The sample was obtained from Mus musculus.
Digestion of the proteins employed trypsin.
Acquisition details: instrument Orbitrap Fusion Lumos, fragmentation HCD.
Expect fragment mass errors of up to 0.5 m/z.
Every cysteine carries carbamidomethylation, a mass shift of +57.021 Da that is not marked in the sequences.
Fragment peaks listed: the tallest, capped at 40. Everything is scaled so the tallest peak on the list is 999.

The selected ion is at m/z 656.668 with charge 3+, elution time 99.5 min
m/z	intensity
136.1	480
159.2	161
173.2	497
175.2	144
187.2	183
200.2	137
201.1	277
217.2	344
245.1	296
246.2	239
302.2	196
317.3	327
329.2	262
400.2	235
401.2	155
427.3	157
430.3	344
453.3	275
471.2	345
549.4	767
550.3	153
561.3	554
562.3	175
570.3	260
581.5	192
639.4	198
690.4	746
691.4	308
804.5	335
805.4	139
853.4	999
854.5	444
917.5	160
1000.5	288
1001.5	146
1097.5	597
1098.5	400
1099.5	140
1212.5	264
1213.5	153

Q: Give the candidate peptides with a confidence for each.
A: SIQAAVSVDPFYEMLAAR (near certain, 99%)

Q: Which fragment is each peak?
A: y1 = 175.2, y3 = 317.3, y3++ = 159.2, y4 = 430.3, y5 = 561.3, y6 = 690.4, y7 = 853.4, y8 = 1000.5, y9 = 1097.5, y9++ = 549.4, y10 = 1212.5, b2 = 201.1, b3 = 329.2, b4 = 400.2, b5 = 471.2, b6 = 570.3, b5-H2O = 453.3, b7-H2O = 639.4, a2 = 173.2, y7++ or b9-H2O++ = 427.3, Imm-Y = 136.1, y5 iso1 = 562.3, y6 iso1 = 691.4, y7 iso1 = 854.5, y8 iso1 = 1001.5, y9 iso1 = 1098.5, y10 iso1 = 1213.5

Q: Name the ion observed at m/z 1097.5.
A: Assignment for m/z 1097.5: y9, i.e. the last 9 residues (PFYEMLAAR), charge 1+.

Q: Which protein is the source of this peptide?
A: Cytohesin-2 (Cyth2, P63034), residues 370 to 387.

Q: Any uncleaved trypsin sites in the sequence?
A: No.

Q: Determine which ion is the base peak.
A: The ion y7 gives the peak at m/z 853.4; it corresponds to the last 7 residues (YEMLAAR), charge 1+.